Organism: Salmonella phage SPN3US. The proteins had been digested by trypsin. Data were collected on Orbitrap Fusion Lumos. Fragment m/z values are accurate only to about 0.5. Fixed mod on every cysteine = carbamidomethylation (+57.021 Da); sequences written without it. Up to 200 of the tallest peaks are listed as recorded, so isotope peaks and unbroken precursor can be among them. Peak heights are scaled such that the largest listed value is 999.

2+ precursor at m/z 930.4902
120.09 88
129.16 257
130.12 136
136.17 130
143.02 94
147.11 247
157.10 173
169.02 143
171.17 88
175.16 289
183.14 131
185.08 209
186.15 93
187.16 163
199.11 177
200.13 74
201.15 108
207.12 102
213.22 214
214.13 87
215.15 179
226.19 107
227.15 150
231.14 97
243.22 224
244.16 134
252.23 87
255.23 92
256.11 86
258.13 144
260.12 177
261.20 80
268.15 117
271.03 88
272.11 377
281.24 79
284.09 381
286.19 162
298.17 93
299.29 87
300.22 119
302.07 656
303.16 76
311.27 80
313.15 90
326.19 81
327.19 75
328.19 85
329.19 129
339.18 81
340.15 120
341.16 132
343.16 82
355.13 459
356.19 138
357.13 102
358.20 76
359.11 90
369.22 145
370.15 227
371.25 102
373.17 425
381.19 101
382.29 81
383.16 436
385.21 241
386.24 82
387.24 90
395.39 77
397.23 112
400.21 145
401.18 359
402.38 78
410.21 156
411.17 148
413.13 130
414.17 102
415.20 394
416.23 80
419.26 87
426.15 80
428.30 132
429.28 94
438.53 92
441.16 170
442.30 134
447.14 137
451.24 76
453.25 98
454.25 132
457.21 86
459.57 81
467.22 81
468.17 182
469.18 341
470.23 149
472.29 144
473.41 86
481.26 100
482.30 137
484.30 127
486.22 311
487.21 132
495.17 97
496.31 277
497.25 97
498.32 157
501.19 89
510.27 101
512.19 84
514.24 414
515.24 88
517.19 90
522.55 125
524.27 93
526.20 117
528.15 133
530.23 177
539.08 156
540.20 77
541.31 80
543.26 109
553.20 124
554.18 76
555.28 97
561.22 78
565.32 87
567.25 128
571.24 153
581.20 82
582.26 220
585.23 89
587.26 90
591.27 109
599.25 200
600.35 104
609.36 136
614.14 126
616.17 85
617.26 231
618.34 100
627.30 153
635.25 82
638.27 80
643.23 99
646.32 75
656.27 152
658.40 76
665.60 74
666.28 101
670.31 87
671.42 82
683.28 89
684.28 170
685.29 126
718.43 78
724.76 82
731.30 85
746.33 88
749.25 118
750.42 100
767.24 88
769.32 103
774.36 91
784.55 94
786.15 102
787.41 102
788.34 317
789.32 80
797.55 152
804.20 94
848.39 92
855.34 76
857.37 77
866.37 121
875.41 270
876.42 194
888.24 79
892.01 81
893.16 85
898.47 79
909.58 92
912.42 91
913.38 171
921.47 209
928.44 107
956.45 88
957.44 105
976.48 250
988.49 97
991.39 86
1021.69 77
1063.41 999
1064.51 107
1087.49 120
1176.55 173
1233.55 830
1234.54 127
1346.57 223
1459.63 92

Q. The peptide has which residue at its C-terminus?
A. Lysine, K.

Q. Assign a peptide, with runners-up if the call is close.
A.
1) EGDVLLGISTSGNSGNVIK - 99%

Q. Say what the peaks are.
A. [(147.11, "y1+"), (260.12, "y2+"), (530.23, "y5+"), (731.30, "y7+"), (788.34, "y8+"), (875.41, "y9+"), (976.48, "y10+"), (1063.41, "y11+"), (1176.55, "y12+"), (1233.55, "y13+"), (302.07, "b3+"), (401.18, "b4+"), (514.24, "b5+"), (627.30, "b6+"), (684.28, "b7+"), (857.37, "y9-H2O+"), (169.02, "b2-H2O+"), (284.09, "b3-H2O+"), (383.16, "b4-H2O+"), (609.36, "b6-H2O+"), (666.28, "b7-H2O+"), (866.37, "b9-H2O+"), (373.17, "a4+"), (486.22, "a5+"), (656.27, "a7+"), (617.26, "y6+ or y13++"), (921.47, "prec-H2O++"), (402.38, "b4+ isotope"), (515.24, "b5+ isotope"), (789.32, "y8+ isotope"), (876.42, "y9+ isotope"), (1064.51, "y11+ isotope"), (1234.54, "y13+ isotope")]

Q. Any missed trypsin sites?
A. Missed sites: 0.

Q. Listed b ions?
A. b3, b4, b5, b6 and b7.